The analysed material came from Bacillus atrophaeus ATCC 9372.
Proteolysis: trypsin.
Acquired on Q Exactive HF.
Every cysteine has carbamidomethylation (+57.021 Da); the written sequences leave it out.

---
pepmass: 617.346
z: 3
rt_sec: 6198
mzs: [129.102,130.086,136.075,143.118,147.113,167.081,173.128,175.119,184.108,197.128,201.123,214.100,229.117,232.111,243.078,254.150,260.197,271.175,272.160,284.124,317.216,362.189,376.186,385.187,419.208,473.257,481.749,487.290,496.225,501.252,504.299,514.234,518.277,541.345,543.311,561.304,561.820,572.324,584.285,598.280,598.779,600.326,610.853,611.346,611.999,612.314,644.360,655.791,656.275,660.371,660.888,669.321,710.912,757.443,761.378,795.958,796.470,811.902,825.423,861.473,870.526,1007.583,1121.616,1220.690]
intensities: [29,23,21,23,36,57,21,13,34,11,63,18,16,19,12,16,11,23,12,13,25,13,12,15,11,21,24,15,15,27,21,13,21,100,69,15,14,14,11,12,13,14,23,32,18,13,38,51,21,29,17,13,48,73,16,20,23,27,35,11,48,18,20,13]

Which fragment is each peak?
y7	757.443
y5	543.311
TV internal	201.123
y8	870.526
y13²⁺	710.912
y6	644.360
y1	147.113
b8-H2O	825.423
parent-H2O³⁺	611.346
y1-H2O	129.102
y3	317.216
b9-H2O²⁺	481.749
y11²⁺	610.853
y1-NH3	130.086
y9²⁺	504.299
TV-CO internal	173.128
y10	1121.616
y15²⁺	795.958
a2	232.111
y9	1007.583
b5-NH3	514.234
PEG internal	284.124
b6-H2O	612.314
y11	1220.690
b2-NH3	243.078
y5²⁺	272.160
y16²⁺	861.473
y2	260.197

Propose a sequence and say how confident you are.
#1 QMGLTVVNHLLTPEGIK: 99%

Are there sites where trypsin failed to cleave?
No missed sites.

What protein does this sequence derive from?
DUF445 family protein (BATR1942_02515, A0ABM5LUG1), residues 60 to 76.

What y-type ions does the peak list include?
y1, y2, y3, y5, y6, y7, y8, y9, y10, y11, y13, y15 and y16.